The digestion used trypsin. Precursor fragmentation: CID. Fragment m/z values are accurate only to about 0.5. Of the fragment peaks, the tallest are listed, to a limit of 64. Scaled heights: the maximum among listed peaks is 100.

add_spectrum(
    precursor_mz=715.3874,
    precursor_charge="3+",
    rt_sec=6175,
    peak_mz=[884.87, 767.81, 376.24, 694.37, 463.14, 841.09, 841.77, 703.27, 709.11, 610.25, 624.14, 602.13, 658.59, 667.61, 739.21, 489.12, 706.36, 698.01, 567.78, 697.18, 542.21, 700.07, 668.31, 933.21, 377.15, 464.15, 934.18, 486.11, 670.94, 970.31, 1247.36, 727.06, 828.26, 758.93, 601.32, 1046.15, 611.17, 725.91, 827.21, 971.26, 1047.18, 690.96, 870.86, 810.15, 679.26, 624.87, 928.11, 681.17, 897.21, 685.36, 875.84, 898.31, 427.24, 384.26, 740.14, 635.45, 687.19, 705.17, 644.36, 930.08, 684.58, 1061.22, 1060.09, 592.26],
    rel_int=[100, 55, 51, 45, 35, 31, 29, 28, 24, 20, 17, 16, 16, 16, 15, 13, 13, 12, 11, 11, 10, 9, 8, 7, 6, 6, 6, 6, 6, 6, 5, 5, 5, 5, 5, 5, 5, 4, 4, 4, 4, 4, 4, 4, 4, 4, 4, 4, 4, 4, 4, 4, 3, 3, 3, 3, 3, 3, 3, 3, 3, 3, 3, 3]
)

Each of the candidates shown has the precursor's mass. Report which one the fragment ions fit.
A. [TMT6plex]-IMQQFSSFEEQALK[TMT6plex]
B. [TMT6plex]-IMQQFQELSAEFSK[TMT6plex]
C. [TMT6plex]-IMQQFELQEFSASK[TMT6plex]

Answer: B
b and y ions that find a matching peak: 3 for A, 8 for B and 6 for C.

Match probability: 0.99
Identified fragments: 376.24 y1, 377.15 y1 13C, 463.14 y2, 464.15 y2 13C, 567.78 b7++, 592.26 y3-H2O, 602.13 b3, 610.25 y3, 611.17 y3 13C, 624.14 b8++, 658.59 b9-H2O++, 667.61 b9++, 694.37 b10-H2O++, 703.27 b10++, 739.21 y4, 740.14 y4 13C, 767.81 b11++, 841.09 b12++, 884.87 b13++, 897.21 y6